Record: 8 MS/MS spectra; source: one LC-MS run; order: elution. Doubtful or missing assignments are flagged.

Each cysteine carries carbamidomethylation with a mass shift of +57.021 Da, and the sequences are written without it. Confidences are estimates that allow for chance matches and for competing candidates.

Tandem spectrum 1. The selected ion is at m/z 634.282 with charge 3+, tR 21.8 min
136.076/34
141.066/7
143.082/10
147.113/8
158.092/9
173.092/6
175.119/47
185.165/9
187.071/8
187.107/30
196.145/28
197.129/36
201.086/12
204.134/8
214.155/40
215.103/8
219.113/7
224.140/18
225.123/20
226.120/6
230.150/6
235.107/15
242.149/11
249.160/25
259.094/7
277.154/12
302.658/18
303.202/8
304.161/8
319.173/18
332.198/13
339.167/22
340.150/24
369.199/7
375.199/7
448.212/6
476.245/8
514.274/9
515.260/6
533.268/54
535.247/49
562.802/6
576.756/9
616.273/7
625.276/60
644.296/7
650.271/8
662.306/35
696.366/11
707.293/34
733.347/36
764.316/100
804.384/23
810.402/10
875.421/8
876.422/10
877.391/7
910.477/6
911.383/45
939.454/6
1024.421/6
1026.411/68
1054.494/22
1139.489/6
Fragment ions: {"175.119": "y1", "304.161": "y2", "375.199": "y3", "476.245": "y4", "533.268": "y5", "662.306": "y6", "733.347": "y7", "804.384": "y8", "875.421": "y9", "277.154": "b2", "158.092": "y1-NH3", "515.260": "y5-H2O", "644.296": "y6-H2O", "249.160": "a2", "136.076": "Imm-Y", "876.422": "y9 M+1"}
Interpretation: YLESN[+0.9840]TGEEAAAEGTAER isolated at M+2 (0.90)
Precursor neutral mass: 1899.824 Da (M+2 peak) | Order taken from the database: Y1-L2, E3-E9

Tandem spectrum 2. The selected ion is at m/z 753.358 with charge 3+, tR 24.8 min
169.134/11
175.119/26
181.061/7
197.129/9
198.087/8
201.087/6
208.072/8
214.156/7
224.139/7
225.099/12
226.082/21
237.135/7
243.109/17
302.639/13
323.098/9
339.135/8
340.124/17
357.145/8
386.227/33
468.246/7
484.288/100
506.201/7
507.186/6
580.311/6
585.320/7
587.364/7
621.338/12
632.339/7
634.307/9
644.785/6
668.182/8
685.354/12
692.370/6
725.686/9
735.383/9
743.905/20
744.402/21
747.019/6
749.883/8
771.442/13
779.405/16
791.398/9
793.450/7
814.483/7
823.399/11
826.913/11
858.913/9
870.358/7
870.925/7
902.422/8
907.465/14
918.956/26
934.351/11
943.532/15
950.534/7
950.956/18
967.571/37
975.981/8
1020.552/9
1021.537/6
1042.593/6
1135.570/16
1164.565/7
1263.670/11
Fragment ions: {"175.119": "y1", "771.442": "y6", "386.227": "y6^2", "967.571": "y8", "484.288": "y8^2", "585.320": "y10^2", "685.354": "y12^2", "749.883": "y13^2", "823.399": "y14^2", "858.913": "y15^2", "902.422": "y16^2", "950.956": "y17^2", "634.307": "y17^3", "243.109": "b2", "357.145": "b3", "950.534": "y8-NH3", "791.398": "y14-CH4SO^2", "826.913": "y15-CH4SO^2", "918.956": "y17-CH4SO^2", "225.099": "b2-H2O", "226.082": "b2-NH3", "339.135": "b3-H2O", "340.124": "b3-NH3", "870.358": "b8-H2O", "747.019": "precursor-H2O^3", "169.134": "int. PV-CO", "197.129": "int. PV", "201.087": "int. EA"}
Interpretation: QNNPSAM[+15.9949]EAESDPVPEITRR isolated at M+1 (0.99)
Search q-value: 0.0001 | Precursor neutral mass: 2257.052 Da (M+1 peak) | Order taken from the database: Q1-N2, A9-E10, S11-D12, P13-V14, P15-R19

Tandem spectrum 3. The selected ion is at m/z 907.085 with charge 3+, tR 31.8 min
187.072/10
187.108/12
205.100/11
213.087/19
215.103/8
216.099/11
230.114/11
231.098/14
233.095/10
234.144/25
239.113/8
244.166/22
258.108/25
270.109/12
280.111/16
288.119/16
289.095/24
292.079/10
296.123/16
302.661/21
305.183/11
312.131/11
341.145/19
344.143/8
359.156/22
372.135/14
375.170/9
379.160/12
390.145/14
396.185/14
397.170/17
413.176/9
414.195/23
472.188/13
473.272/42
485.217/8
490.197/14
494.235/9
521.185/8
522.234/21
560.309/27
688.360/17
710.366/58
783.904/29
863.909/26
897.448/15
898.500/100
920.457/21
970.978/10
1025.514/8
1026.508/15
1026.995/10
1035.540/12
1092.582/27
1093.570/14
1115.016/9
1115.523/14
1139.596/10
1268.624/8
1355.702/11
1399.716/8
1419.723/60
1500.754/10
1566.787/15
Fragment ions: {"234.144": "y2", "305.183": "y3", "473.272": "y5", "560.309": "y6", "688.360": "y7", "898.500": "y9", "1035.540": "y10", "1092.582": "y11", "1419.723": "y14", "710.366": "y14^2", "1566.787": "y15", "783.904": "y15^2", "863.909": "y16^2", "920.457": "y17^2", "970.978": "y18^2", "1115.016": "y20^2", "258.108": "b3", "359.156": "b4", "490.197": "b5", "1026.508": "y19-NH3^2", "341.145": "b4-H2O", "472.188": "b5-H2O", "230.114": "a3", "187.072": "int. GE", "205.100": "int. TM-CO", "213.087": "int. ET-H2O", "216.099": "int. QS", "231.098": "int. ET", "233.095": "int. TM", "270.109": "int. GET-H2O", "288.119": "int. GET", "289.095": "int. CQ", "292.079": "int. MC", "372.135": "int. CQT-H2O", "375.170": "int. TLC", "390.145": "int. CQT", "521.185": "int. TMCQ", "522.234": "int. PTEGH", "1115.523": "y20^2 M+1"}
Interpretation: AGETMCQTLCFPTEGHPIQSPAASK isolated at M+1 (0.99)
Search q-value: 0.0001 | Precursor neutral mass: 2718.233 Da (M+1 peak) | Order taken from the database: A1-E3, C6-Q7, P12-E14, P17-I18, P21-A22, S24-K25

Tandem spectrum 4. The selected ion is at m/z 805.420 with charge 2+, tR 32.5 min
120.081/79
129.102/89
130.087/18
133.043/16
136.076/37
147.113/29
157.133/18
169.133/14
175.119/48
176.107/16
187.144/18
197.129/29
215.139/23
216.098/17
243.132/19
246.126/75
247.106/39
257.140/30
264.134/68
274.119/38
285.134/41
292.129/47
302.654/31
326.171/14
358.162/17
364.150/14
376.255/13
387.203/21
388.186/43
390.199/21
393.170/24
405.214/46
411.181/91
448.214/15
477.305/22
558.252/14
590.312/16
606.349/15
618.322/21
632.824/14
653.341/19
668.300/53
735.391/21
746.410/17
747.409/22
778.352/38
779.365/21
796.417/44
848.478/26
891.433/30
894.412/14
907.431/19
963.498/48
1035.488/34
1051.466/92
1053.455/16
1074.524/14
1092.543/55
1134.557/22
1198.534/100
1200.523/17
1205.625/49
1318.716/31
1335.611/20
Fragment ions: {"147.113": "y1", "390.199": "y3", "590.312": "y5", "746.410": "y7", "129.102": "y1-H2O", "130.087": "y1-NH3", "120.081": "Imm-F", "747.409": "y7 M+1"}
Interpretation: FTNTLDAVGVSINEK isolated at M+2 (0.50)
Precursor neutral mass: 1608.825 Da (M+2 peak)

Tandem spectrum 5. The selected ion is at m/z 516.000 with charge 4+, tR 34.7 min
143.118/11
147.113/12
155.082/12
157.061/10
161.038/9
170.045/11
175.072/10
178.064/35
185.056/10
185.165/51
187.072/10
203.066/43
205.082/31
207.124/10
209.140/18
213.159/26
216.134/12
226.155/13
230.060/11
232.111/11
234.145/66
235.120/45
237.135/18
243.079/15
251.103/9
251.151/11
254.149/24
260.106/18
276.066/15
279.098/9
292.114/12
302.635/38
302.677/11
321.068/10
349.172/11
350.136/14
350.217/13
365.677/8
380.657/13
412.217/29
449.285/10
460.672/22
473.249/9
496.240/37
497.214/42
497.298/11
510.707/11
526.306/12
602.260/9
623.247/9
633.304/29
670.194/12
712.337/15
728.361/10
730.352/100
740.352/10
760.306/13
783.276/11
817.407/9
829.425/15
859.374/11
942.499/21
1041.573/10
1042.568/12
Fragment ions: {"147.113": "y1", "234.145": "y2", "349.172": "y3", "496.240": "y4", "633.304": "y5", "730.352": "y6", "365.677": "y6^2", "829.425": "y7", "942.499": "y8", "1041.573": "y9", "260.106": "b2", "216.134": "y2-H2O", "712.337": "y6-H2O", "232.111": "a2", "350.136": "int. DYA", "350.217": "int. LHV", "449.285": "int. HVIV", "497.214": "int. PHFD", "1042.568": "y9 M+1"}
Interpretation: VCCDYALHVIVPHFDSK isolated at M+1 (0.99)
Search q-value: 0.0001 | Precursor neutral mass: 2059.971 Da (M+1 peak) | Order taken from the database: V1-C2, C3-H8

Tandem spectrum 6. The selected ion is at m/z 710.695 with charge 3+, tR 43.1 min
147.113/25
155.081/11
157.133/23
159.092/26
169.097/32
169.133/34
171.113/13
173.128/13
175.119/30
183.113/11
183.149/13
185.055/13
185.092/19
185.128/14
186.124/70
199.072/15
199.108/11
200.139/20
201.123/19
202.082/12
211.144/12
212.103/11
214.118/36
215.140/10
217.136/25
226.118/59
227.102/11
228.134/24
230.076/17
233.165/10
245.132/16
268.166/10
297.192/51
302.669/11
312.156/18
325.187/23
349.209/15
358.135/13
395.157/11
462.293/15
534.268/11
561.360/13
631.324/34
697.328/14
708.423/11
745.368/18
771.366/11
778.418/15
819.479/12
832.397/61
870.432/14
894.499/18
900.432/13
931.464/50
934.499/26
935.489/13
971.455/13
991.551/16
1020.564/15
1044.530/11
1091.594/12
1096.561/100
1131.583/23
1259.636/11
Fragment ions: {"175.119": "y1", "534.268": "y4", "631.324": "y5", "745.368": "y6", "832.397": "y7", "931.464": "y8", "1044.530": "y9", "1131.583": "y10", "1259.636": "y11", "214.118": "b2", "771.366": "b7", "870.432": "b8", "186.124": "a2"}
Interpretation: NVMESPLVQSLVSNPEVMR isolated at M+1 (0.99)
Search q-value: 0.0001 | Precursor neutral mass: 2129.063 Da (M+1 peak) | Order taken from the database: N1-V2, M3-L7, E16-M18

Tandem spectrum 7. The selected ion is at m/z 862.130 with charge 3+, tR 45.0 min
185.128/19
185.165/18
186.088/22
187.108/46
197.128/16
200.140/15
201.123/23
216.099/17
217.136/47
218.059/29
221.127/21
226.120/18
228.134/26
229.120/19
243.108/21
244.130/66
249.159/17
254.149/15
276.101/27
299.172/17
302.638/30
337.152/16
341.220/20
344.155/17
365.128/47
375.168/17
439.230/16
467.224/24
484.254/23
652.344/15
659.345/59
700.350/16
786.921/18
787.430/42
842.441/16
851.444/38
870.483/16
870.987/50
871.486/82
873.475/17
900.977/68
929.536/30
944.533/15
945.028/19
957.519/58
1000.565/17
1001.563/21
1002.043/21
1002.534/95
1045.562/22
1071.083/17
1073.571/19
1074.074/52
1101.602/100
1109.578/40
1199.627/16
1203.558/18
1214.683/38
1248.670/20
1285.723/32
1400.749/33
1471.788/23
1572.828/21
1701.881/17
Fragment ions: {"659.345": "y6", "1002.534": "y9", "1101.602": "y10", "1214.683": "y11", "1285.723": "y12", "1400.749": "y13", "1471.788": "y14", "1572.828": "y15", "786.921": "y15^2", "1701.881": "y16", "851.444": "y16^2", "900.977": "y17^2", "957.519": "y18^2", "1071.083": "y20^2", "1248.670": "y25^2", "187.108": "b2", "244.130": "b3", "842.441": "y16-H2O^2", "226.120": "b3-H2O", "652.344": "b8-H2O", "185.128": "int. AI", "186.088": "int. AN", "200.140": "int. NL-CO", "201.123": "int. VT", "216.099": "int. TN", "228.134": "int. NL", "229.120": "int. VE", "243.108": "int. GAN", "299.172": "int. ANL", "341.220": "int. NLL"}
Interpretation: SVGAGANLLVETADAIVTNKGGQLER isolated at M+1 (0.99)
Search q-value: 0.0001 | Precursor neutral mass: 2583.368 Da (M+1 peak) | Order taken from the database: A4-A6, N7-L8, T18-K20, G21-R26

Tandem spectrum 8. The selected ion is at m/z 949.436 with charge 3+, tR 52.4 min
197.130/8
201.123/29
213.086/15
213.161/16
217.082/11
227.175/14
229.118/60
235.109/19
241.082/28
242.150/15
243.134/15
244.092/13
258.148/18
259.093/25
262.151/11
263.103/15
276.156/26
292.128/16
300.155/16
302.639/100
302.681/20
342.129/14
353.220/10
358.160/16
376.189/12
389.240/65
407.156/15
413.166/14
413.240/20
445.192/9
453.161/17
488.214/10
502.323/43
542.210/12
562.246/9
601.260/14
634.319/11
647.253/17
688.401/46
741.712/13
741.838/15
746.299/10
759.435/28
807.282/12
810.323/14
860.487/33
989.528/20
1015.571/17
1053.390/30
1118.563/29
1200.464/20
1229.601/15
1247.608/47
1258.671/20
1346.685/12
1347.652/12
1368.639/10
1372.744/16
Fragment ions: {"276.156": "y2", "389.240": "y3", "502.323": "y4", "688.401": "y5", "759.435": "y6", "860.487": "y7", "989.528": "y8", "1118.563": "y9", "1247.608": "y10", "1346.685": "y11", "229.118": "b2", "358.160": "b3", "445.192": "b4", "647.253": "b6", "810.323": "b7", "1053.390": "b9", "1200.464": "b10", "258.148": "y2-H2O", "1229.601": "y10-H2O", "201.123": "a2", "217.082": "int. ES", "227.175": "int. IL", "235.109": "int. DF-CO", "241.082": "int. EE-H2O", "243.134": "int. LE", "244.092": "int. QD", "259.093": "int. EE", "263.103": "int. DF", "292.128": "int. YQ", "300.155": "int. LDA", "376.189": "int. DFL", "407.156": "int. DYQ", "453.161": "int. SSDY", "488.214": "int. ETAW"}
Interpretation: LDESSDYQDFLDAVEEETAWILEK isolated at M+1 (0.99)
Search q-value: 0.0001 | Precursor neutral mass: 2845.286 Da (M+1 peak) | Order taken from the database: L1-D2, S5-D6, Q8-D9, L11-A13, E23-K24

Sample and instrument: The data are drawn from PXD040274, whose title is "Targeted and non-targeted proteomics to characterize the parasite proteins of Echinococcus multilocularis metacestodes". The material is from Echinococcus multilocularis. The study characterises the proteome of in vitro grown Echinococcus multilocularis metacestodes, comparing vesicle tissue, vesicle fluid and conditioned culture medium, plus vesicle fluid from infected mice, and uses targeted proteomics to follow uptake of HA-tagged antigen B subunits. Sample conditions: material: metacestode vesicle tissue; method: nanoLC C18, Q Exactive, data-dependent label-free. Protease for the digest: trypsin. MS/MS fragmentation: HCD.